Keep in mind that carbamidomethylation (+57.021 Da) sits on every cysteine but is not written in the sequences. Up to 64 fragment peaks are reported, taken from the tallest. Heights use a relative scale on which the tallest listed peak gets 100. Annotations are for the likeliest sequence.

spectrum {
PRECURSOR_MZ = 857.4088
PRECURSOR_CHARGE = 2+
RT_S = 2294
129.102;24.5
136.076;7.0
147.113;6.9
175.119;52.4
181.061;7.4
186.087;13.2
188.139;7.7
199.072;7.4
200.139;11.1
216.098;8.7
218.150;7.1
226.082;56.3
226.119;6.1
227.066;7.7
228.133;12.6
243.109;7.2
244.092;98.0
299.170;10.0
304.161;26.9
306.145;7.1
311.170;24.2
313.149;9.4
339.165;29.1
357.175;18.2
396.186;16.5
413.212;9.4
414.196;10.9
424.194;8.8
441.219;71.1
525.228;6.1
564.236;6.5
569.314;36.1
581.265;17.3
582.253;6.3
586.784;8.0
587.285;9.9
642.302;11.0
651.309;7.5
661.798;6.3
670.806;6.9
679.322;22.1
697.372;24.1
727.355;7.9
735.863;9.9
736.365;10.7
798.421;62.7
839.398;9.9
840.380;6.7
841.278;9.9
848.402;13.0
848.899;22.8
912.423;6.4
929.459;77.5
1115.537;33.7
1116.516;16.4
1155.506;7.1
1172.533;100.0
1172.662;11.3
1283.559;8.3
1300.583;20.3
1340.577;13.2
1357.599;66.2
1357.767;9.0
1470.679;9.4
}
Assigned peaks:
| m/z | ion |
|---|---|
| 175.119 | y1 |
| 186.087 | int(GQ) |
| 200.139 | int(NL-CO) |
| 216.098 | a2 |
| 226.082 | b2-H2O |
| 227.066 | b2-NH3 |
| 228.133 | int(NL) |
| 243.109 | int(GQG) |
| 244.092 | b2 |
| 299.170 | int(LGQ) |
| 304.161 | y2 |
| 339.165 | b3-H2O |
| 357.175 | b3 |
| 396.186 | b4-H2O |
| 413.212 | int(NLGQ) |
| 414.196 | b4 |
| 424.194 | y3-NH3 |
| 441.219 | y3 |
| 525.228 | b5-NH3 |
| 569.314 | y4 |
| 581.265 | b6-H2O |
| 582.253 | b6-NH3 |
| 586.784 | y9(2+) |
| 587.285 | y9(2+) isotope |
| 642.302 | y10-NH3(2+) |
| 670.806 | y11-NH3(2+) |
| 679.322 | y11(2+) |
| 697.372 | y5 |
| 727.355 | y12-NH3(2+) |
| 735.863 | y12(2+) |
| 736.365 | y12(2+) isotope |
| 798.421 | y6 |
| 848.402 | precursor-H2O(2+) |
| 848.899 | precursor-NH3(2+) |
| 929.459 | y7 |
| 1115.537 | y8 |
Top hit: ENLGQGWMTQKHER [confident, 99%]
PTMs: none
Elemental formula: C72H112N24O23S
Calculated mass: 1712.8053 Da
Cleavages seen: 12 of 13
Protein: Epoxide hydrolase 1 (EPHX1, P07099)
Protein positions: 376-389
Order not fixed by the main ion series: E1-N2

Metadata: Species of origin: Homo sapiens. Recorded for this sample: clinical group: histologically normal; time: fetal; material: liver; extract: basic reversed-phase peptide fractionation; method: basic reversed-phase fractionation, LTQ Orbitrap Elite; fraction: 20. The peptides result from digestion with trypsin. Note that fragmentation was by HCD.